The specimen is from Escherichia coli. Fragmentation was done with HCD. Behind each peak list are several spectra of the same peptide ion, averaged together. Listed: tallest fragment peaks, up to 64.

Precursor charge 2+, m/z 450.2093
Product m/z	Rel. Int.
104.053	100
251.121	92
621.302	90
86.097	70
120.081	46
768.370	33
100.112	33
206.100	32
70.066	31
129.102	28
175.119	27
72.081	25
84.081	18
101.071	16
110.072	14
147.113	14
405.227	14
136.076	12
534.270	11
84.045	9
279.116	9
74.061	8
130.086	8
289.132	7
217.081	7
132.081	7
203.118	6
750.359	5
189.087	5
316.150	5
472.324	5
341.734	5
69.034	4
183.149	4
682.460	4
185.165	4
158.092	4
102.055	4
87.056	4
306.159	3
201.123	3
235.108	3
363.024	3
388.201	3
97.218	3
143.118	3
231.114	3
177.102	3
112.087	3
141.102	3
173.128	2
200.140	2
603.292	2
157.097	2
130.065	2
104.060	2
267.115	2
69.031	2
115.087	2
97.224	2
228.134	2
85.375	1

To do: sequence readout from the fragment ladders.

The precursor sits at m/z 450.2093 with charge 2+, so the neutral mass is 898.404 Da.

y ions read from the C-terminal end; the starting point is water plus a proton (19.018):
y1 175.119: +156.101 = R
y2 306.159: +131.040 = M
y3 405.227: +99.068 = V
y4 534.270: +129.043 = E
y5 621.302: +87.032 = S
y6 768.370: +147.068 = F
What is left from the last y ion to MH+: 131.04 = M

The peptide MFSEVMR is the match, with a theoretical mass of 898.404 Da.

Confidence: 0.99
Peaks accounted for:
mz,ion
104.053,M immonium
251.121,a2
621.302,y5
120.081,F immonium
768.370,y6
175.119,y1
72.081,V immonium
405.227,y3
534.270,y4
84.045,E-H2O immonium
279.116,b2
289.132,y2-NH3
217.081,internal SE
203.118,internal VM-CO
750.359,y6-H2O
189.087,internal SE-CO
316.150,internal SEV
158.092,y1-NH3
102.055,E immonium
306.159,y2
235.108,internal FS
388.201,y3-NH3
231.114,internal VM
112.087,R-NH3 immonium
603.292,y5-H2O